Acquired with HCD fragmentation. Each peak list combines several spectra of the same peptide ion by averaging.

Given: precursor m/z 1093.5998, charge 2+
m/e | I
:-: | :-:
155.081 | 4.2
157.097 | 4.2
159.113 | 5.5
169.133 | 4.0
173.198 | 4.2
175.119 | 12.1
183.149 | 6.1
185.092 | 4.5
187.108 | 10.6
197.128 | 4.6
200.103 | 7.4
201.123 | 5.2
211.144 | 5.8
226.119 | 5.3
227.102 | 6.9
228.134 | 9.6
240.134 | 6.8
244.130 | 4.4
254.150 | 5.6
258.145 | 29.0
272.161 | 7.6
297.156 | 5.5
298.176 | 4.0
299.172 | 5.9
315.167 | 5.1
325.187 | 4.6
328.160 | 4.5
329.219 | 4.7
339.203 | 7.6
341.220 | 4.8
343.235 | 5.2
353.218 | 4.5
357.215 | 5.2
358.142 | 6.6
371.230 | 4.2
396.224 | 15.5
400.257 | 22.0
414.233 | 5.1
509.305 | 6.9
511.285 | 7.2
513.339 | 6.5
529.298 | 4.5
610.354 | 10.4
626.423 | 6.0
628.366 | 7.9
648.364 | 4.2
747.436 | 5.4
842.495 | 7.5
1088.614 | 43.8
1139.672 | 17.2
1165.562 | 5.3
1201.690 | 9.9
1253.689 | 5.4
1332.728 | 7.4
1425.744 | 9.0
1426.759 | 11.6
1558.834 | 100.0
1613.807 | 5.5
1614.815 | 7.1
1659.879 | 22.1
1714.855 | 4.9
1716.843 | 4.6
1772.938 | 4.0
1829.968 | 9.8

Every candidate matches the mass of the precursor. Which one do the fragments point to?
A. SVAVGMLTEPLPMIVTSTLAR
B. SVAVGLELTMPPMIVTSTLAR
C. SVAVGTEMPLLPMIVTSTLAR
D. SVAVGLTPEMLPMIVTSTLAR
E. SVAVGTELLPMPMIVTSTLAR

Pick D, SVAVGLTPEMLPMIVTSTLAR. Counting the matched b and y ions gives 11 for A, 11 for B, 11 for C, 14 for D and 11 for E.

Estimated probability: 99%
Labelled peaks: y1 175.119, y6 648.364, y7 747.436, y10 1088.614, y11 1201.690, y12 1332.728, y14 1558.834, y15 1659.879, y17 1829.968, b2 187.108, b3 258.145, b4 357.215, b5 414.233, b7 628.366, b3-H2O 240.134, b4-H2O 339.203, b5-H2O 396.224, b6-H2O 509.305, b7-H2O 610.354, a2 159.113, a4 329.219, internal-VG 157.097, internal-LP-CO 183.149, internal-VT 201.123, internal-LP 211.144, internal-PE 227.102, internal-AVG 228.134, internal-GLT-H2O 254.150, internal-GLT 272.161, internal-AVGL 341.220, internal-PEM 358.142, internal-VGLT 371.230